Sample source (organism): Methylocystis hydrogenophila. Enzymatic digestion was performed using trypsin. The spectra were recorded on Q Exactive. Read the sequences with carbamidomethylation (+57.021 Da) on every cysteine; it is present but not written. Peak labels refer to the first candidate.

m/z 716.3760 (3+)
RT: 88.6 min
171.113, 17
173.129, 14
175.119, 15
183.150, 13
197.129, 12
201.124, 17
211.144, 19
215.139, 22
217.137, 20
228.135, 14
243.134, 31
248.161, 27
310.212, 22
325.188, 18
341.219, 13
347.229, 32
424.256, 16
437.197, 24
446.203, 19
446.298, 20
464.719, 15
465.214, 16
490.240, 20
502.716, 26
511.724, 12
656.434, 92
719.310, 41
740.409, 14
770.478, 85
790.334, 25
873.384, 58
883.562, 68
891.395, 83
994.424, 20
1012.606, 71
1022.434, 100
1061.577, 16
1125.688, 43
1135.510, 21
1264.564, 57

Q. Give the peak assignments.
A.
248.16,y2 +TK
347.23,y3 +V
446.30,y4 +V
656.43,y6 +PL
770.48,y7 +N
883.56,y8 +I
1012.61,y9 +E
1125.69,y10 +L
490.24,b4
719.31,b6 +ND
891.40,b8 +AT
446.20,b8++
1022.43,b9 +M
511.72,b9++
1135.51,b10 +L
1264.56,b11 +E
215.14,y4-NH3++
873.38,b8-H2O
437.20,b8-H2O++
502.72,b9-H2O++
173.13,int VT-CO
183.15,int PL-CO
201.12,int VT
211.14,int PL
228.14,int IN
243.13,int LE
310.21,int PLV
325.19,int INP
424.26,int NPLV

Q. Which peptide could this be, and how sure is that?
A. AFRDNDATMLEINPLVVTK - 99%

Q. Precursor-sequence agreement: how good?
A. The theoretical value, m/z 716.3770, yields a relative error of -1.4 ppm.

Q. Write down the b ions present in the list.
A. b4, b6, b8, b9, b10 and b11.

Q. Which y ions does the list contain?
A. y2, y3, y4, y6, y7, y8, y9 and y10.